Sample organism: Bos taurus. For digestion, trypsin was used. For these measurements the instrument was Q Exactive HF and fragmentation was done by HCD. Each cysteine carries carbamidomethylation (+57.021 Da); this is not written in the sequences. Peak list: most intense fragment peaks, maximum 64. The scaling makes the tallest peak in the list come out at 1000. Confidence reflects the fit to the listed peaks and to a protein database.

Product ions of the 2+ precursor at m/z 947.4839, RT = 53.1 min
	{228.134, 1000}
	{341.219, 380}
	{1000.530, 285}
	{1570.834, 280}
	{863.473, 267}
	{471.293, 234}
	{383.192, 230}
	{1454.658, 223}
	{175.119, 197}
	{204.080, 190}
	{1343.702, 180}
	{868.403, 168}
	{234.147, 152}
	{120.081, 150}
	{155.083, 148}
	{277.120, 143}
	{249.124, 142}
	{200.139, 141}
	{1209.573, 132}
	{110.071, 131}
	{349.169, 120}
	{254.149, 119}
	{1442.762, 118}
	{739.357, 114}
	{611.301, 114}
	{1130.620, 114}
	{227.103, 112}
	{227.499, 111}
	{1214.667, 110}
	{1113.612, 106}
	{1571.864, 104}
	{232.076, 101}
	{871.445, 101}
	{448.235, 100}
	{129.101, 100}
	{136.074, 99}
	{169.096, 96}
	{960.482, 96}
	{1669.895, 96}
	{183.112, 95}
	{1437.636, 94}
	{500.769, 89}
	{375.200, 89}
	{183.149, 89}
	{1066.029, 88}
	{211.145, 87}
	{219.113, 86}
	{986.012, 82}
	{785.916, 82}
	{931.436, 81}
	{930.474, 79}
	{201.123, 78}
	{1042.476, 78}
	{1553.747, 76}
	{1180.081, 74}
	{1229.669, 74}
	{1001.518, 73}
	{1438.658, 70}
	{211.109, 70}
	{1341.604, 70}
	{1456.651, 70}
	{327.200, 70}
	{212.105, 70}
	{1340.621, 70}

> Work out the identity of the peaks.
129.101 y(1)-H2O | 136.074 imm(Y) | 200.139 a(2) | 211.109 b(2)-NH3 | 228.134 b(2) | 234.147 y(2) | 327.200 internal-NLV | 341.219 b(3) | 349.169 y(3) | 448.235 y(4) | 611.301 y(5) | 739.357 y(6) | 868.403 y(7) | 1209.573 y(10) | 1340.621 y(11) | 1437.636 y(12)-NH3 | 1454.658 y(12) | 1553.747 y(13)

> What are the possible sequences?
* LNLVNMNNIEQYVDSK, probability 0.90